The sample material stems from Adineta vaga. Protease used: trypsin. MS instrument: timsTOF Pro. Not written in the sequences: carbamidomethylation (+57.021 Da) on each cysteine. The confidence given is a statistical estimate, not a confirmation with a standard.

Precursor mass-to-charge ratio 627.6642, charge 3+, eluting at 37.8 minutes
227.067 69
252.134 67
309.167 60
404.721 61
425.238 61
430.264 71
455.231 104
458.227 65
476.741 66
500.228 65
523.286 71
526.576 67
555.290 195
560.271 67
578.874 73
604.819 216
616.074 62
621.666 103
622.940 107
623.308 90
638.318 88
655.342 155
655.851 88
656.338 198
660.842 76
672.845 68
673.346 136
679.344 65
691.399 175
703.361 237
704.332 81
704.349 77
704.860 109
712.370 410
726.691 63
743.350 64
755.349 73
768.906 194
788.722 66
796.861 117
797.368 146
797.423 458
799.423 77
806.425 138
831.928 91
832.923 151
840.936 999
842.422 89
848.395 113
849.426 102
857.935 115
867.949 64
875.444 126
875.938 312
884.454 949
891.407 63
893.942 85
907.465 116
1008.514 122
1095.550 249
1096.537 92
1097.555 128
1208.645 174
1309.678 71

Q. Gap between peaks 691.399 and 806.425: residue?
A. The gap amounts to 115.026; the matching residue is aspartate (D) at residue mass 115.027.

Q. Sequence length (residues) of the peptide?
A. It contains 18 residues.

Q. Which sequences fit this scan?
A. LSSGLNTLSTTDKSDLTK
Estimated probability: 99%

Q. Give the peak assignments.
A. 691.399 -> y6 | 806.425 -> y7 | 907.465 -> y8 | 1008.514 -> y9 | 1095.550 -> y10 | 1208.645 -> y11 | 604.819 -> y11^2+ | 1309.678 -> y12 | 655.342 -> y12^2+ | 712.370 -> y13^2+ | 768.906 -> y14^2+ | 797.423 -> y15^2+ | 840.936 -> y16^2+ | 884.454 -> y17^2+ | 673.346 -> b7 | 703.361 -> b14^2+ | 867.949 -> b17^2+ | 831.928 -> y16-18^2+ | 875.444 -> y17-18^2+ | 875.938 -> y17-17^2+ | 656.338 -> b7-17 | 621.666 -> p-18^3+

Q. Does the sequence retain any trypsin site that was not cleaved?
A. Missed sites: 1, after K13.

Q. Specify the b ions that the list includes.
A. b7, b14 and b17.

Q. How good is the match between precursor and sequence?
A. The calculated m/z comes out at 627.6652, for an error of -1.6 ppm.